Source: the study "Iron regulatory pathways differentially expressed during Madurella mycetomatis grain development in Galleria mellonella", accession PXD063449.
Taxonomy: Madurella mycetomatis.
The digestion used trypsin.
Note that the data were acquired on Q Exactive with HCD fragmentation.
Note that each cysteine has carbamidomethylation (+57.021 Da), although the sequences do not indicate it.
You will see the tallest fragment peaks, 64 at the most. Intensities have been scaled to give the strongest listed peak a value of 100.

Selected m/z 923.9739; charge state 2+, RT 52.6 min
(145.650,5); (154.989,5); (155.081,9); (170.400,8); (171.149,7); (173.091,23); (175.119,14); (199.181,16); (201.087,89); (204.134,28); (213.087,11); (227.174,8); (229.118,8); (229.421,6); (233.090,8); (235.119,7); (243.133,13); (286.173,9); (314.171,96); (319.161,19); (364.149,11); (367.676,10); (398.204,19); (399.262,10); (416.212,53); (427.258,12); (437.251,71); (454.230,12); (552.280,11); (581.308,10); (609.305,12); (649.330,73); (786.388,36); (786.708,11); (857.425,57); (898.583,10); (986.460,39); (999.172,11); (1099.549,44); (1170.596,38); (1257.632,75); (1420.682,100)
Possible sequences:
1. AELIYSALEAHPDVYR (confident, 99%)
Modified residues: none | Calculated monoisotopic mass: 1845.9261 Da | Share of listed intensity explained: 76% | Bonds covered: 13 of 15 | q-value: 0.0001 | Protein match: phosphoserine transaminase (MMYC01_208577, A0A175W2P4) | Location: 320-335 | Precursor neutral mass: 1845.933 Da | Order taken from the database: A1-E2, V14-Y15
Peak annotations: 1420.682 [y12]; 314.171 [b3]; 201.087 [b2]; 1257.632 [y11]; 649.330 [y5]; 437.251 [y3]; 857.425 [y7]; 1099.549 [y9]; 986.460 [y8]; 1170.596 [y10]; 786.388 [y6]; 173.091 [a2]; 199.181 [int LI-CO]; 175.119 [y1]; 243.133 [int EL]; 427.258 [b4]; 552.280 [y4]; 213.087 [int PD]; 399.262 [a4]; 286.173 [a3]; 227.174 [int LI]; 235.119 [int HP]